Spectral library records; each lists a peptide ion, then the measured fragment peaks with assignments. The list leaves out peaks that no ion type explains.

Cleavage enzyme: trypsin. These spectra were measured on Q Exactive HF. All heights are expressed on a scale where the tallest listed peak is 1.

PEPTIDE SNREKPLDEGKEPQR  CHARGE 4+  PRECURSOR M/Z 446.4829
158.09,0.09(y1-NH3)  175.12,0.54(y1)  200.62,0.07(y3++)  286.15,0.13(y2-NH3)  303.18,0.17(y2)
326.17,0.13(int(PLD))  358.18,0.10(b3)  383.20,0.12(y3-NH3)  400.23,1.00(y3)  459.23,0.12(a4)
487.22,0.09(b4)  511.26,0.15(y4-H2O)  528.29,0.07(int(NREK))  529.27,0.17(y4)  615.32,0.34(b5)
714.39,0.10(y6)  958.46,0.06(y8)
P(correct): 99%